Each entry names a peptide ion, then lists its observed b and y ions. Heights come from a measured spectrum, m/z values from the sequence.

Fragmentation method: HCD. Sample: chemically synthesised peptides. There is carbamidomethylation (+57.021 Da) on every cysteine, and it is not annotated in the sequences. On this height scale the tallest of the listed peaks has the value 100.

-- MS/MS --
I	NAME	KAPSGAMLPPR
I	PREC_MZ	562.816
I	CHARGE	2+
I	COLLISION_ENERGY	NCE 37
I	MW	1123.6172
idx	MZ	norm. int.	Ion
1	925.492	100	y(9)
2	828.440	81	y(8)
3	369.224	50	y(3)
4	741.408	49	y(7)
5	996.530	37	y(10)
6	613.349	31	y(5)
7	175.119	30	y(1)
8	482.309	24	y(4)
9	463.250	24	y(9)(2+)
10	200.139	11	b(2)
11	684.386	10	y(6)
12	272.172	8	y(2)
13	498.768	3	y(10)(2+)

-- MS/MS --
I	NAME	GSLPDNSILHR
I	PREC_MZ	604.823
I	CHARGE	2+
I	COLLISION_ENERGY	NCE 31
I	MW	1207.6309
idx	MZ	norm. int.	Ion
1	476.254	100	y(8)(2+)
2	951.501	82	y(8)
3	739.421	23	y(6)
4	854.448	20	y(7)
5	175.119	18	y(1)
6	425.262	15	y(3)
7	532.796	14	y(9)(2+)
8	625.378	9	y(5)
9	312.178	8	y(2)
10	370.214	7	y(6)(2+)
11	538.346	5	y(4)
12	427.728	5	y(7)(2+)
13	145.061	4	b(2)

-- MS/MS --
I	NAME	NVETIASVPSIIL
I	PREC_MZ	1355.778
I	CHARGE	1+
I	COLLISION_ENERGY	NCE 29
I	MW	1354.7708
idx	MZ	norm. int.	Ion
1	542.355	100	y(5)
2	444.209	53	b(4)
3	628.330	47	b(6)
4	557.293	33	b(5)
5	343.161	31	b(3)
6	214.119	29	b(2)
7	814.430	25	b(8)
8	641.423	12	y(6)

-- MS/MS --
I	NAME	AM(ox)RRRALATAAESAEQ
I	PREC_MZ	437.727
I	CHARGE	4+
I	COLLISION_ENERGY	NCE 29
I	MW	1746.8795
idx	MZ	norm. int.	Ion
1	147.076	100	y(1)
2	467.918	51	b(13)(3+)
3	438.907	47	b(12)(3+)
4	657.857	40	b(12)(2+)
5	593.335	32	b(11)(2+)
6	736.891	24	b(14)(2+)
7	395.893	23	b(11)(3+)
8	557.817	15	b(10)(2+)
9	701.373	13	b(13)(2+)
10	372.214	8	b(10)(3+)
11	491.597	7	b(14)(3+)
12	534.611	6	b(15)(3+)
13	687.360	5	y(13)(2+)
14	687.383	5	b(5)
15	276.119	5	y(2)
16	522.298	2	b(9)(2+)
17	348.535	1	b(9)(3+)
18	471.774	1	b(8)(2+)

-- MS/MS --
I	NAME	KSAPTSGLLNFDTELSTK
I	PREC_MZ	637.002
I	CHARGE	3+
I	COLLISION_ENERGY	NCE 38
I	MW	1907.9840
idx	MZ	norm. int.	Ion
1	742.409	100	b(8)
2	629.325	84	b(7)
3	335.193	70	y(3)
4	793.394	65	y(7)
5	678.367	64	y(6)
6	448.277	47	y(4)
7	940.462	35	y(8)
8	248.160	32	y(2)
9	1054.505	30	y(9)
10	855.493	24	b(9)
11	577.319	22	y(5)
12	147.113	21	y(1)
13	969.536	17	b(10)
14	428.250	16	b(9)(2+)
15	287.171	12	b(3)
16	485.272	7	b(5)
17	1167.589	6	y(10)
18	216.134	4	b(2)
19	572.304	3	b(6)
20	384.224	2	b(4)